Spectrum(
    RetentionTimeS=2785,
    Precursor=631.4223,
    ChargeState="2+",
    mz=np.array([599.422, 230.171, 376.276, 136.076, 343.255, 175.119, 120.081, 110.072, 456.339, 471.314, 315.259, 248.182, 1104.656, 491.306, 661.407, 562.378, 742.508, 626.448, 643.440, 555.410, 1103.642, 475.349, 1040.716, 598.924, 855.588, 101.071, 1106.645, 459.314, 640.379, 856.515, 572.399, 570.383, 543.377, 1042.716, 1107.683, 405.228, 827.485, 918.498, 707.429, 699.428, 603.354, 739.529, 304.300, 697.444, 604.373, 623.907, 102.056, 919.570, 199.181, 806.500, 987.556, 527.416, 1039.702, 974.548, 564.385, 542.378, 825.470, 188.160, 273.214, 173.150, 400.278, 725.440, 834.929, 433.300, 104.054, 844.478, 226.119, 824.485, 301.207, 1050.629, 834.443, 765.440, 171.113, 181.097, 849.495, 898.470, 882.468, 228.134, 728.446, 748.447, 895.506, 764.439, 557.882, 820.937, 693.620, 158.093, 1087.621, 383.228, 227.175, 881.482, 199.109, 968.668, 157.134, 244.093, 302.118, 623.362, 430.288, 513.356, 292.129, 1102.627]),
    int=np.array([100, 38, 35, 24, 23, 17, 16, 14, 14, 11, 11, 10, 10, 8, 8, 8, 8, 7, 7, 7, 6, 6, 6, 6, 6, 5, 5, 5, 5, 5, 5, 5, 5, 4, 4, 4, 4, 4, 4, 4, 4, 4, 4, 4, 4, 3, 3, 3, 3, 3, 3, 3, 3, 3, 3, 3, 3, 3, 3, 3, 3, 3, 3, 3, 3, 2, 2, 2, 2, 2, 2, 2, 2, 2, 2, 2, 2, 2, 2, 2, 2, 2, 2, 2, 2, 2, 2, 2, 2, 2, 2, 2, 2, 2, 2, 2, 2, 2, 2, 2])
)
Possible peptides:
1. [TMT6plex]-LIVALM[Oxidation]K[TMT6plex] [0.75]
2. [TMT6plex]-IIVAIM[Oxidation]K[TMT6plex] [0.10]
3. [TMT6plex]-ILVALM[Oxidation]K[TMT6plex] [0.10]
I/L variants: identical fragment masses.
Measured neutral mass: 1260.830 Da
Marked peaks (top candidate): 599.422 parent-CH4SO++; 230.171 tag ion; 376.276 y1; 343.255 b1; 456.339 b2; 315.259 a1; 742.508 y5-CH4SO; 626.448 b4; 643.440 y4-CH4SO; 555.410 b3; 855.588 y6-CH4SO; 459.314 y2-CH4SO; 572.399 y3-CH4SO; 707.429 y4; 739.529 b5; 806.500 y5; 527.416 a3; 104.054 imm M

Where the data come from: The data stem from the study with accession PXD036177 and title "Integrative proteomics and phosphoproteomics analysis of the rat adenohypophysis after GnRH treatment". The biological material was derived from Rattus norvegicus. The sample: material: adenohypophysis; multiplexed conditions: negative control and GnRH (gonadorelin) treated. The digest was prepared with trypsin. Note that the data were acquired on Q Exactive HF with HCD fragmentation.